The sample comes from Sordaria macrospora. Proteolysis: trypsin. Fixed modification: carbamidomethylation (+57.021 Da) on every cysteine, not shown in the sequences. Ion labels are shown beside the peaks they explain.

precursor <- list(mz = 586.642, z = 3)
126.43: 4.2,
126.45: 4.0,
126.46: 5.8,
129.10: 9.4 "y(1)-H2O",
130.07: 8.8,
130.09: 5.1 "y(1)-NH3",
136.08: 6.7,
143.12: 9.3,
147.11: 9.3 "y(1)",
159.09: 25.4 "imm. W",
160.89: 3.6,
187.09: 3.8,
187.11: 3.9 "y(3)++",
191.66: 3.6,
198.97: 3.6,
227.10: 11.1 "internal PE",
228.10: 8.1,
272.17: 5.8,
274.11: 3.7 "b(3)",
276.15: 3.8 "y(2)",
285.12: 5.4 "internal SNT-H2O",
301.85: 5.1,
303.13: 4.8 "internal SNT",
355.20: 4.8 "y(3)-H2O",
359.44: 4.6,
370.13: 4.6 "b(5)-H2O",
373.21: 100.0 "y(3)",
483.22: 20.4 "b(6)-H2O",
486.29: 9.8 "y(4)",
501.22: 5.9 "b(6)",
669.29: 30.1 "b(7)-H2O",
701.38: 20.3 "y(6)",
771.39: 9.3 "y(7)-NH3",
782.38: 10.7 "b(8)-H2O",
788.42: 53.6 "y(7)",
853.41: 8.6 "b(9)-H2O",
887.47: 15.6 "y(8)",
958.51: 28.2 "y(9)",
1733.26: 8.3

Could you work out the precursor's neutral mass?
Computed: 1756.904 Da. Method: (m/z − 1.00728) × 3.

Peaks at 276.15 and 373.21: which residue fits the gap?
For a gap of 97.06, the match is proline (P), with residue mass 97.05.

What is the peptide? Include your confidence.
DGTGGIWIAVSNTLPEK
Assignment confidence: almost certain

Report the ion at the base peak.
That peak, m/z 373.21, is y(3): the last 3 residues (PEK), charge 1+.

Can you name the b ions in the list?
b3 and b6.

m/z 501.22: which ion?
The annotation at m/z 501.22 is b(6), which stands for the first 6 residues (DGTGGI), charge 1+.

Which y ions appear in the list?
y1, y2, y3, y4, y6, y7, y8 and y9.